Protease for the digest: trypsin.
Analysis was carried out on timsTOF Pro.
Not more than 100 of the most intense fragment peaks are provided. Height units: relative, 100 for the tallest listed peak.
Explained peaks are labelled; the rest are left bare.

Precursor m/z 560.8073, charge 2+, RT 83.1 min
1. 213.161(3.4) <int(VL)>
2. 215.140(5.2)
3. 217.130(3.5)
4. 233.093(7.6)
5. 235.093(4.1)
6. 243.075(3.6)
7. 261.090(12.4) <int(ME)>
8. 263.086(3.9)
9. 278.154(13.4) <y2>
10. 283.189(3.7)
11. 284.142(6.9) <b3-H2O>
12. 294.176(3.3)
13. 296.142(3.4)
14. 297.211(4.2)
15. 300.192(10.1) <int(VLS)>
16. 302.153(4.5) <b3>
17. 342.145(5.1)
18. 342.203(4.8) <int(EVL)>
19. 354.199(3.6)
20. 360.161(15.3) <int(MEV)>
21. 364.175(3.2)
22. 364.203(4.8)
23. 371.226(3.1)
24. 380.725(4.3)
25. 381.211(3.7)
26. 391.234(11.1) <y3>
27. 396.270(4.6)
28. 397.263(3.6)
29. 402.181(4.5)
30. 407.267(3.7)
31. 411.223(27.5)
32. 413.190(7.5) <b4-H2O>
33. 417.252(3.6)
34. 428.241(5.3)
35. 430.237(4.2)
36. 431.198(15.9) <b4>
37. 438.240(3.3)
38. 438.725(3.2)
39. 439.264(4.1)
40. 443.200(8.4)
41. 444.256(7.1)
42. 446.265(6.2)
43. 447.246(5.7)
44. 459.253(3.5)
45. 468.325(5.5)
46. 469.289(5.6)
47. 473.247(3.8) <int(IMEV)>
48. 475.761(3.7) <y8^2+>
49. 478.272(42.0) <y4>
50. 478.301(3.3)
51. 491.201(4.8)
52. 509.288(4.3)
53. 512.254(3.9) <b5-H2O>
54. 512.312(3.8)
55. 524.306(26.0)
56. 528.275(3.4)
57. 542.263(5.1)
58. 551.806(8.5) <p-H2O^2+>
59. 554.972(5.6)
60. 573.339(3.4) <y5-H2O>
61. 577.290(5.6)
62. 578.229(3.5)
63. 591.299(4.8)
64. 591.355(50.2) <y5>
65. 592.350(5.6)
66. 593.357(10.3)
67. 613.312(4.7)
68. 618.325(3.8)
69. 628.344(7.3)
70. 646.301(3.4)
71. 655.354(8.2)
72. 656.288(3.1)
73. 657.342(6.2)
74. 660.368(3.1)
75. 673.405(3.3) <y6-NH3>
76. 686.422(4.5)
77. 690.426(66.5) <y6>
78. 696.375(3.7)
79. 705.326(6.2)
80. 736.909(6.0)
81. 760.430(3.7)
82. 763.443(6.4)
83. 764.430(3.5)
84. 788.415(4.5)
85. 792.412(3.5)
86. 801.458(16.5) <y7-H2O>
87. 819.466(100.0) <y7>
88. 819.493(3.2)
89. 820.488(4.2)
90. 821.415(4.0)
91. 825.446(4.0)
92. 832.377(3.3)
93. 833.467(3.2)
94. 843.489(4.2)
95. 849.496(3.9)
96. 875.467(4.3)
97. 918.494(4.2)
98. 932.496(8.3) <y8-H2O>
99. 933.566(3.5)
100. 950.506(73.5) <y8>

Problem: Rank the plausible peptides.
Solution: GIMEVLSLMK (prob. 0.99)

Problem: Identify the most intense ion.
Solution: For m/z 819.466, the assignment is y7: the last 7 residues (EVLSLMK), charge 1+.

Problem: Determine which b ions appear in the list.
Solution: b3 and b4.

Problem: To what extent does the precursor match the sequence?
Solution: theoretical_mz=560.8089; error=-2.8 ppm.